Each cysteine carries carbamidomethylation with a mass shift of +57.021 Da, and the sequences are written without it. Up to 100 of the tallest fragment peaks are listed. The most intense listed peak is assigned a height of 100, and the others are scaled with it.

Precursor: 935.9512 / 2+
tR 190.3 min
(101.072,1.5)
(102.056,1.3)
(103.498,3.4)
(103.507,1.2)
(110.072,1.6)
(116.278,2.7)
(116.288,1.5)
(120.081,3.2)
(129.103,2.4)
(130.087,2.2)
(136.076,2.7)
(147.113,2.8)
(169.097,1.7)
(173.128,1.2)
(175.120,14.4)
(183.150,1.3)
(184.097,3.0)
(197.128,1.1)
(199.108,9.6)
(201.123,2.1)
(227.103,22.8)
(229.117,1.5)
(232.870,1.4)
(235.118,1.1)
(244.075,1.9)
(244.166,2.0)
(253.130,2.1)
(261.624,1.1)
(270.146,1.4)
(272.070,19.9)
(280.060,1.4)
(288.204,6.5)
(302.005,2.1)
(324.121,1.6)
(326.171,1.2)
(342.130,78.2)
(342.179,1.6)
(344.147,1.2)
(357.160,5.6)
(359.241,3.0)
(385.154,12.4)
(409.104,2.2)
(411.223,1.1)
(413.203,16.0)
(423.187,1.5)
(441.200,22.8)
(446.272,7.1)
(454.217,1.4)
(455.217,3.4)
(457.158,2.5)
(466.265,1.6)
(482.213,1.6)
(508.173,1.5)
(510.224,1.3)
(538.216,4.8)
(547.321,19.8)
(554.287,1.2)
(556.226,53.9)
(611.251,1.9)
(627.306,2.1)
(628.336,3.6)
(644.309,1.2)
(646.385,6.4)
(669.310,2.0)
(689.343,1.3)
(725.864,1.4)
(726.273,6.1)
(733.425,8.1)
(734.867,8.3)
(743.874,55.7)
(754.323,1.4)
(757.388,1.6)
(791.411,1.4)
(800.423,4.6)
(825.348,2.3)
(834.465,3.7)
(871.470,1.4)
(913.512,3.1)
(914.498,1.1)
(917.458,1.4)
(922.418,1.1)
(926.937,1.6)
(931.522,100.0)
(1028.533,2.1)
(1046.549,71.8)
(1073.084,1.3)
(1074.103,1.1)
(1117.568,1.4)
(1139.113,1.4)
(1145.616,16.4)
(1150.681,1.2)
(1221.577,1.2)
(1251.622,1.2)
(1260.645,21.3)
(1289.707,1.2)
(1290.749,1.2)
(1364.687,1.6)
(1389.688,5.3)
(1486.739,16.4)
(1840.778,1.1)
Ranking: {"CQ(-17.03)LPEDVDPTSVTSALR": 0.90}
Calculated mass: 1869.8778 Da; Mass error: +5.3 ppm; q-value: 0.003; Precursor neutral mass: 1869.888 Da; Residues whose order the peaks leave open: C1-Q2
Assignments: 931.522 y9 | 342.130 PED internal | 1046.549 y10 | 743.874 y14++ | 556.226 PEDVD internal | 441.200 PEDV internal | 227.103 PE internal | 1260.645 y12 | 272.070 b2 | 547.321 y5 | 1145.616 y11 | 1486.739 y14 | 413.203 VDPT internal | 175.120 y1 | 385.154 b3 | 199.108 PT internal | 734.867 y14-H2O++ | 733.425 y7 | 446.272 y4 | 288.204 y2 | 646.385 y6 | 726.273 b6 | 357.160 a3 | 1389.688 y13 | 800.423 y15++ | 834.465 y8 | 455.217 LPED internal | 913.512 y9-H2O | 359.241 y3 | 825.348 b7 | 201.123 VT internal | 1028.533 y10-H2O | 611.251 b5 | 244.075 a2 | 926.937 precursor-H2O++ | 482.213 b4 | 466.265 y9++ | 324.121 PED-H2O internal | 791.411 y15-H2O++ | 102.056 imm E | 173.128 VT-CO internal | 344.147 EDV internal | 914.498 y9-NH3

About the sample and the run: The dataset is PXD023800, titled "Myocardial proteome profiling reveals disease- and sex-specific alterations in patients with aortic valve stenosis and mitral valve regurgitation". Species sampled: Homo sapiens. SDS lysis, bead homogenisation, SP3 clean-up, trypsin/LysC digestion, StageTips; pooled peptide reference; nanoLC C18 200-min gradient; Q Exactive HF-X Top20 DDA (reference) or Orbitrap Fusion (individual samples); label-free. Protease used: trypsin. The method of fragmentation was HCD.